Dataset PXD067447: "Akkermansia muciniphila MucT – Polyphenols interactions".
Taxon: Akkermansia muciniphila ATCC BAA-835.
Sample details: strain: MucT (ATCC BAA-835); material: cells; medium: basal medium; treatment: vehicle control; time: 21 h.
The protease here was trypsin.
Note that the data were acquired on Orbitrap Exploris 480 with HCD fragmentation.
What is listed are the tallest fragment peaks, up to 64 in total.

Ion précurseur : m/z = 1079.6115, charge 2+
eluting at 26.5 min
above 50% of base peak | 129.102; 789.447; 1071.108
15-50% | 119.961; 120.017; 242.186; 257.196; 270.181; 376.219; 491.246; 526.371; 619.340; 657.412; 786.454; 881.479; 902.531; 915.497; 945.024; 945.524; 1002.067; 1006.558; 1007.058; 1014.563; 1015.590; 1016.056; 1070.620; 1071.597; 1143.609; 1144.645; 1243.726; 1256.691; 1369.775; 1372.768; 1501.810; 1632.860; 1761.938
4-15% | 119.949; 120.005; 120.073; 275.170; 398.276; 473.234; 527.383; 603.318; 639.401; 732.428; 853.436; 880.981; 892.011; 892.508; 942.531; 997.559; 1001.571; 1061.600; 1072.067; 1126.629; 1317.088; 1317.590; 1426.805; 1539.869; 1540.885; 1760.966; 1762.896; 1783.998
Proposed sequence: GVIKKMEEVEIIGIKDTQK, probability 99%
PTMs: none | Theoretical neutral mass: 2157.2079 Da | Intensity explained: 74% | Bond coverage: 17 of 18 | Source protein: Elongation factor Tu (tuf, B2UQY9) | Organism: Akkermansia muciniphila | Observed mass: 2157.208 Da
Peak assignments:
129.102	a2
242.186	a3
257.196	int(KK)
270.181	b3
275.170	y2
376.219	y3
398.276	b4
473.234	y4-H2O
491.246	y4
526.371	b5
619.340	y5
639.401	b6-H2O
657.412	b6
732.428	y6
786.454	b7
789.447	y7
880.981	y15^2+
881.479	y15^2+ iso1
892.011	b16^2+
892.508	b16^2+ iso1
902.531	y8
915.497	b8
942.531	b17^2+
945.024	y16^2+
945.524	y16^2+ iso1
1001.571	y17^2+
1002.067	y17^2+ iso1
1006.558	b18^2+
1007.058	b18^2+ iso1
1014.563	b9
1071.108	prec-NH3^2+
1143.609	b10
1243.726	y11
1256.691	b11
1369.775	b12
1372.768	y12
1426.805	b13
1501.810	y13
1539.869	b14
1540.885	b14 iso1
1632.860	y14